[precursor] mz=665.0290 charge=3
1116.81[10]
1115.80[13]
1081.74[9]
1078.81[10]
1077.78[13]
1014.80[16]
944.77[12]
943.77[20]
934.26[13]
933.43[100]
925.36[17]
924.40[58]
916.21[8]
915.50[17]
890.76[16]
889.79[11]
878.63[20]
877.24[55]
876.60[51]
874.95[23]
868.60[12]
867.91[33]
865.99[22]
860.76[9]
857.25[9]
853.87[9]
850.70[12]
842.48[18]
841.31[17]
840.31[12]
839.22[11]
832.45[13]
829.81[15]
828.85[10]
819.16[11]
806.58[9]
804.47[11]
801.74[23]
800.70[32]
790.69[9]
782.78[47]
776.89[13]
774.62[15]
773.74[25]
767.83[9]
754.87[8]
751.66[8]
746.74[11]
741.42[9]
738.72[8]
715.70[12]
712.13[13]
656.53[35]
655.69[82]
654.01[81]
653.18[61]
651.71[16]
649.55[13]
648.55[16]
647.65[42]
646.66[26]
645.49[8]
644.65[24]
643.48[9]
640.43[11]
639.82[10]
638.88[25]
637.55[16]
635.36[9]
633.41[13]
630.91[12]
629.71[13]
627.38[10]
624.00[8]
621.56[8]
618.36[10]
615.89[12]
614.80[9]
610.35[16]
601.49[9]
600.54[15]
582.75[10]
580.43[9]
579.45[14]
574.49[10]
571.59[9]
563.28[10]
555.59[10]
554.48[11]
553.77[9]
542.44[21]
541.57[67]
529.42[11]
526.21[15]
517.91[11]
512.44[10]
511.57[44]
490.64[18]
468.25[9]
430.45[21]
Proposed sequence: KLAEELGHTANNGLDIAVK
Confidence: 0.99
Mods: none | Precursor error: +0.6 ppm | Cleavage: one end was not made by the enzyme | Order not shown by the fragments: G13-D15, A17-V18
Peak labels: 430.45 (y4) | 490.64 (b9 2+) | 655.69 (y13 2+) | 712.13 (y14 2+) | 715.70 (y7) | 741.42 (b7) | 782.78 (b15 2+) | 839.22 (b16 2+) | 841.31 (y16 2+) | 876.60 (y17 2+) | 878.63 (b8) | 924.40 (b18 2+) | 933.43 (y18 2+) | 943.77 (y9) | 944.77 (y9 isotope) | 1014.80 (y10) | 1115.80 (y11) | 1116.81 (y11 isotope)

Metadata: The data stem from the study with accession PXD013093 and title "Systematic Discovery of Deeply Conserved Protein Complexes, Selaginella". Sampled organism(s): Selaginella moellendorffii. The protease used was trypsin. What were the spectra measured on? Orbitrap Fusion Lumos. Expect fragment mass errors of up to 0.5 m/z.